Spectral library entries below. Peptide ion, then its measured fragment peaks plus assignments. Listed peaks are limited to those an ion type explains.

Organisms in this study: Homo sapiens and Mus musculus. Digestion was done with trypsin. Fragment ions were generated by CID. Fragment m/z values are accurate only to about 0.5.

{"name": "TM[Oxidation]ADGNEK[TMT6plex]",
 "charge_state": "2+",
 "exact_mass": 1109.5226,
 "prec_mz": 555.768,
 "mass": [249.2,320.1,376.2,431.8,435.2,492.3,505.3,506.5,546.9,589.3,606.1,619.4,676.3,677.2,717.1,718.1,735.2,791.3,845.4,862.4,863.3],
 "RelativeIntensity": [0.269,0.065,0.531,0.038,0.198,0.095,0.428,0.073,0.620,0.057,0.104,0.089,0.294,0.029,0.054,0.077,0.146,0.183,0.034,1.000,0.069],
 "ion": ["b2","b3","y1","y6^2+","b4","b5","y2","y2 isotope","p-H2O^2+","b6-NH3","b6","y3","y4","y4 isotope","b7-H2O","b7-NH3","b7","y5","y6-NH3","y6","y6 isotope"]}
Estimated probability: 99%